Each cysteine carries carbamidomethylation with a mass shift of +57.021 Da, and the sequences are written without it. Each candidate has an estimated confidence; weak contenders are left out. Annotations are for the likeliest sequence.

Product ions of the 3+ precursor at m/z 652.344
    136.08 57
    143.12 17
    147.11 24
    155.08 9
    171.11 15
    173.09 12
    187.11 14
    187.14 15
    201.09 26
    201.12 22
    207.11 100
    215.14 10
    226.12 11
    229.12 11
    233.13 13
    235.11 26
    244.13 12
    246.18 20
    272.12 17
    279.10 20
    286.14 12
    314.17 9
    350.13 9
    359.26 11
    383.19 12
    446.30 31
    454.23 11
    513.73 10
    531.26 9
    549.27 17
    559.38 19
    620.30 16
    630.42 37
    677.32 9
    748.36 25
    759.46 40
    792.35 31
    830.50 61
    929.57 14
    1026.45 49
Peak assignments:
m/z 147.11: y(1) +K
m/z 246.18: y(2) +V
m/z 359.26: y(3) +L
m/z 446.30: y(4) +S
m/z 559.38: y(5) +I
m/z 630.42: y(6) +A
m/z 759.46: y(7) +E
m/z 830.50: y(8) +A
m/z 929.57: y(9) +V
m/z 235.11: b(2) +SF
m/z 350.13: b(3) +D
m/z 549.27: b(5) +KA
m/z 620.30: b(6) +A
m/z 748.36: b(7) +Q
m/z 1026.45: b(9) +YD
m/z 513.73: b(9)²⁺
m/z 215.14: y(4)-NH3²⁺
m/z 531.26: b(5)-H2O
m/z 207.11: a(2)
m/z 143.12: int(VA-CO)
m/z 171.11: int(VA)
m/z 173.09: int(AE-CO)
m/z 201.09: int(AE)
m/z 201.12: int(IS)
m/z 244.13: int(DK)
m/z 272.12: int(AEA)
m/z 279.10: int(YD)
m/z 286.14: int(DVA)
m/z 314.17: int(EAI)
m/z 136.08: Imm-Y
Match: SFDKAAQYDVAEAISLVK
Confidence: near certain
Molecular formula: C88H139N21O29 | Calculated mass: 1954.0048 Da | Matched intensity: 85% | Bond coverage: 14 of 17 | From protein: Large ribosomal subunit protein uL1 (rplA, C7G6S5) | Residues: 13-30 | Residues the ladder does not order: S1-F2, K4-A5, Y8-D9

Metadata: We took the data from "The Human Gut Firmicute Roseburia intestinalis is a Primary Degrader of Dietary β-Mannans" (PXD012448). organism=Roseburia intestinalis L1-82. Experimental condition: strain: L1-82; genome: PRJNA30005; medium: YCFA with 0.5% glucose; time: mid-exponential phase. Digest: trypsin. Run on Q Exactive, fragmented with HCD.